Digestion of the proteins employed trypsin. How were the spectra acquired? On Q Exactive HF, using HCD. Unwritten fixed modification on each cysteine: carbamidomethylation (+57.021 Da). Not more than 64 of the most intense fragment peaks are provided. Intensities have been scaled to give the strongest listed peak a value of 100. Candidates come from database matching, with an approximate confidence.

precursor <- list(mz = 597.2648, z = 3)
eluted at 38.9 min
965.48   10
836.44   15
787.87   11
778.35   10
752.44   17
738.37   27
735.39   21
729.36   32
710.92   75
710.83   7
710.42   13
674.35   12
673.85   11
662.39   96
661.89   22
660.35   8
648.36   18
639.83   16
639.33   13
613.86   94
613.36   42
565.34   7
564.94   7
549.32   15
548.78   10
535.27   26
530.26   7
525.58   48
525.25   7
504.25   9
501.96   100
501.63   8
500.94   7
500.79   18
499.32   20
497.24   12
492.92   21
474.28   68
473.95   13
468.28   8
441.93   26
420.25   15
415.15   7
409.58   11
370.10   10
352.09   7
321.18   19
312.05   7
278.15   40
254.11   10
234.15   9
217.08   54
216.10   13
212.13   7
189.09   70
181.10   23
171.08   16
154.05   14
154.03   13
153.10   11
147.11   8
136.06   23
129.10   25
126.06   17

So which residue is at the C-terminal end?
Lysine (K).

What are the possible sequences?
1) SEES[Phospho]PSKETSLDVSSK (confidence 99%)

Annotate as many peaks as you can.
[(189.09, "a2"), (217.08, "b2"), (738.37, "y14-H3PO4++"), (535.27, "y5"), (129.10, "y1-H2O"), (735.39, "y7"), (321.18, "y3"), (648.36, "y6"), (639.83, "y12++ iso1"), (836.44, "y8"), (420.25, "y4"), (639.33, "y12++"), (674.35, "y13-H3PO4++ iso1"), (673.85, "y13-H3PO4++"), (965.48, "y9"), (778.35, "y14-H2O++"), (234.15, "y2"), (147.11, "y1"), (415.15, "b4-H3PO4"), (352.09, "internal S[Phospho]PS")]

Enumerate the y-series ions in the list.
y1, y2, y3, y4, y5, y6, y7, y8, y9 and y12.